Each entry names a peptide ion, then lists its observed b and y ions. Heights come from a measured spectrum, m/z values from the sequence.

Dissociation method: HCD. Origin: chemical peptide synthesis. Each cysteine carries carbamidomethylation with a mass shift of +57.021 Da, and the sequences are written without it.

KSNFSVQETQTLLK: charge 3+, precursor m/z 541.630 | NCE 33
564.2776   100 b_5+ | 832.4775   85 y_7+ | 663.3461   84 b_6+ | 703.4349   80 y_6+ | 147.1128   59 y_1+ | 474.3286   55 y_4+ | 260.1969   47 y_2+ | 477.2456   46 b_4+ | 602.3872   36 y_5+ | 960.5360   28 y_8+ |
373.2809   25 y_3+ | 330.1772   19 b_3+ | 791.4046   19 b_7+ | 282.6425   17 b_5++ | 352.2211   9 y_6++ | 920.4472   8 b_8+ | 216.1343   5 b_2+ | 511.2511   5 b_9++ | 187.1441   4 y_3++ | 332.1767   4 b_6++ |
460.7273   4 b_8++ | 480.7717   4 y_8++ | 396.2060   3 b_7++ | 301.6972   2 y_5++ | 625.8042   2 b_11++ | 1059.6045   2 y_9+ | 1021.4949   1 b_9+

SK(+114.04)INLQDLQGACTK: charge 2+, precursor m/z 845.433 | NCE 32
1247.6049   100 y_11+ | 536.2497   85 y_5+ | 1360.6890   74 y_12+ | 443.2613   65 b_3+ | 892.4193   63 y_8+ | 1020.4778   60 y_9+ | 777.3923   57 y_7+ | 330.1772   51 b_2+ | 408.1911   48 y_3+ | 1133.5619   48 y_10+ |
664.3083   41 y_6+ | 479.2282   20 y_4+ | 248.1605   19 y_2+ | 670.3882   14 b_5+ | 557.3042   13 b_4+ | 147.1128   12 y_1+ | 913.4738   9 b_7+ | 798.4468   8 b_6+ | 567.2846   6 y_10++ | 1026.5579   6 b_8+

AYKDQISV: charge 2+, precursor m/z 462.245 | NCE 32
205.1183   100 y_2+ | 606.2882   52 b_5+ | 118.0863   46 y_1+ | 689.3828   28 y_6+ | 719.3723   20 b_6+ | 478.2296   16 b_4+ | 235.1077   10 b_2+ | 403.7058   5 b_7++ | 852.4462   5 y_7+ | 363.2027   4 b_3+ |
806.4043   4 b_7+ | 303.6477   3 b_5++ | 345.1951   2 y_6++ | 318.2024   1 y_3+

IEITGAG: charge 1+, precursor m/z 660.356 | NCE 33
243.1339   100 b_2+ | 305.1456   26 y_4+ | 356.2180   16 b_3+ | 147.0764   12 y_2+ | 204.0979   9 y_3+ | 418.2296   9 y_5+ | 457.2657   9 b_4+ | 514.2871   3 b_5+ | 585.3243   2 b_6+ | 547.2722   1 y_6+

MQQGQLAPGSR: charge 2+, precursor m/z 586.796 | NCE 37
416.2252   100 y_4+ | 913.4850   96 y_9+ | 785.4265   90 y_8+ | 487.2623   59 y_5+ | 600.3464   46 y_6+ | 260.1064   45 b_2+ | 728.4050   20 y_7+ | 175.1190   12 y_1+ | 388.1649   8 b_3+ | 319.1725   4 y_3+ |
445.1864   4 b_4+ | 1041.5436   4 y_10+ | 262.1510   1 y_2+

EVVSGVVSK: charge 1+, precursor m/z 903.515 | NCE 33
472.2402   100 b_5+ | 571.3086   80 b_6+ | 333.2133   64 y_3+ | 229.1183   57 b_2+ | 576.3351   54 y_6+ | 234.1448   46 y_2+ | 489.3031   35 y_5+ | 675.4036   29 y_7+ | 328.1867   25 b_3+ | 147.1128   14 y_1+ |
432.2816   14 y_4+ | 670.3770   8 b_7+ | 415.2187   6 b_4+

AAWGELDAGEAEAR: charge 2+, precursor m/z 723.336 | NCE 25
652.2993   100 y_12++ | 1117.5120   100 y_11+ | 818.3639   89 y_8+ | 931.4479   78 y_9+ | 632.2998   55 y_6+ | 703.3369   49 y_7+ | 1060.4906   36 y_10+ | 515.2249   23 b_5+ | 386.1823   21 b_4+ | 329.1608   18 b_3+ |
446.2358   17 y_4+ | 628.3090   14 b_6+ | 246.1561   13 y_2+ | 575.2784   9 y_5+ | 743.3359   9 b_7+ | 1303.5913   9 y_12+ | 375.1987   7 y_3+ | 814.3730   7 b_8+ | 687.8179   6 y_13++ | 143.0815   5 b_2+ |
175.1190   4 y_1+ | 559.2596   2 y_11++ | 871.3945   2 b_9+ | 1000.4371   2 b_10+ | 1200.5167   1 b_12+